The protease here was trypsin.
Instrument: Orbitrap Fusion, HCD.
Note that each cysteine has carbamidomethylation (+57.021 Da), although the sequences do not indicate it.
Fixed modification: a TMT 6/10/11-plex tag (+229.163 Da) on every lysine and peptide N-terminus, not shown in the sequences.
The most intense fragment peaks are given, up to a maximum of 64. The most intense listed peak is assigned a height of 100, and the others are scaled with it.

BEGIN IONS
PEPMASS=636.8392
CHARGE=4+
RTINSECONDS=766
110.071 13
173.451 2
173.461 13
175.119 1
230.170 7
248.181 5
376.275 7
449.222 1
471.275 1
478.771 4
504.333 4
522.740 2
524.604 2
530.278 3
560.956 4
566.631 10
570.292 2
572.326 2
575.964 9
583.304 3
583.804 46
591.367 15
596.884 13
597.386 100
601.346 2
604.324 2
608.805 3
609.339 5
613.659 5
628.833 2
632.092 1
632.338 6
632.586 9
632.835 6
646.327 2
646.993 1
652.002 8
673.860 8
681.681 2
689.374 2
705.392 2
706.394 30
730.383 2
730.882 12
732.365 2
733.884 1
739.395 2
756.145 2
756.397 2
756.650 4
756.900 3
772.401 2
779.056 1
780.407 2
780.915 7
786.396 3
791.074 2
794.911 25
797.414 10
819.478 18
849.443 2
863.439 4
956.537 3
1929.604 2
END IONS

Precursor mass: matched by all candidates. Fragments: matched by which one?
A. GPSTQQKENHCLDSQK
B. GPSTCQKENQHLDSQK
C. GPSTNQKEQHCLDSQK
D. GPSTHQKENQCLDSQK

Chosen: B (GPSTCQKENQHLDSQK). In terms of matched b and y ions, the counts are 11 for A, 17 for B, 11 for C and 11 for D.

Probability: 99%
Peak assignments: immonium H at 110.071, whole tag at 230.170, y1 at 376.275, b3 at 471.275, y6^2 at 478.771, y2 at 504.333, b4 at 572.326, b11^3 at 575.964, y3 at 591.367, b7^2 at 609.339, b12^3 at 613.659, precursor-H2O^4 at 632.338, precursor-NH3^4 at 632.586, precursor-NH3^4 iso1 at 632.835, b13^3 at 652.002, b8^2 at 673.860, y4-NH3 at 689.374, y4 at 706.394, b9^2 at 730.882, b10-NH3^2 at 786.396, b10^2 at 794.911, y5 at 819.478, b11^2 at 863.439, y6 at 956.537